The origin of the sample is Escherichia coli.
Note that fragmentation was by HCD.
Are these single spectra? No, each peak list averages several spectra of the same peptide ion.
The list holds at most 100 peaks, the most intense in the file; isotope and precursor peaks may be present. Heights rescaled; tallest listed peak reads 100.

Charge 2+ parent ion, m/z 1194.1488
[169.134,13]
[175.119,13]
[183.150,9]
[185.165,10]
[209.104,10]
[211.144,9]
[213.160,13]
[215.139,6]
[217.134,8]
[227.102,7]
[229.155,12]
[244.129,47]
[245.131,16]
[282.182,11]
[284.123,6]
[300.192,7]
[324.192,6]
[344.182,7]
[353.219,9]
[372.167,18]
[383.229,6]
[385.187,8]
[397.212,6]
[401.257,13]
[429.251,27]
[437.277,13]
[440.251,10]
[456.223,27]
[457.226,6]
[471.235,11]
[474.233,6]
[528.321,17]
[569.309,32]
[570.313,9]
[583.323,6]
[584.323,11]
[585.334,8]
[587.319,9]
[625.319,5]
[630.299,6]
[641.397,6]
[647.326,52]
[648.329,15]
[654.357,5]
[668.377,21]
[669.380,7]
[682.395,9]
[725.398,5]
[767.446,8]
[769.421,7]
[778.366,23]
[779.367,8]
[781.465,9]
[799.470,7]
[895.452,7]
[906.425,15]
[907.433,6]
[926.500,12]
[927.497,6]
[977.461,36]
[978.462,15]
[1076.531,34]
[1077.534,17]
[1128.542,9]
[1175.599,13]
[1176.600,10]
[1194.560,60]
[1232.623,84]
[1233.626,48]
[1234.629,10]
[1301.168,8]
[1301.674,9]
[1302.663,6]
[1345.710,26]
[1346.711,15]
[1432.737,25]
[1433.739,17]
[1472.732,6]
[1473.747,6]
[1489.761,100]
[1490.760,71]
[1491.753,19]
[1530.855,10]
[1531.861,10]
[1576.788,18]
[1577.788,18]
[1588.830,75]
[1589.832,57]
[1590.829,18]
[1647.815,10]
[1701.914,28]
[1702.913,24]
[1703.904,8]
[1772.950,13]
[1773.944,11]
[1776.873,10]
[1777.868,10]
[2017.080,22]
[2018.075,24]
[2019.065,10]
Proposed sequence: IVSAPFAIVGSIGVVAQMPNFNR [confident, 99%]
Cleavages seen: 17 of 22; Protein match: Probable protease SohB (sohB, P0AG14); Taxon: Escherichia coli
Peaks accounted for:
175.12,y1
185.17,a2
213.16,b2
217.13,internal-PF-CO
244.13,internal-VGS
245.13,internal-PF
282.18,b3-H2O
300.19,b3
353.22,b4-H2O
429.25,internal-PFAI
528.32,internal-PFAIV
585.33,internal-PFAIVG
630.30,y5-NH3
647.33,y5
648.33,y5 M+1
668.38,b7-H2O
669.38,b7-H2O M+1
778.37,y6
779.37,y6 M+1
781.47,b8-H2O
799.47,b8
906.43,y7
907.43,y7 M+1
977.46,y8
978.46,y8 M+1
1076.53,y9
1077.53,y9 M+1
1175.60,y10
1176.60,y10 M+1
1232.62,y11
1233.63,y11 M+1
1234.63,y11 M+2
1345.71,y12
1346.71,y12 M+1
1432.74,y13
1433.74,y13 M+1
1472.73,y14-NH3
1473.75,y14-NH3 M+1
1489.76,y14
1490.76,y14 M+1
1491.75,y14 M+2
1588.83,y15
1589.83,y15 M+1
1590.83,y15 M+2
1701.91,y16
1702.91,y16 M+1
1703.90,y16 M+2
1772.95,y17
1773.94,y17 M+1
2017.08,y19
2018.08,y19 M+1
2019.07,y19 M+2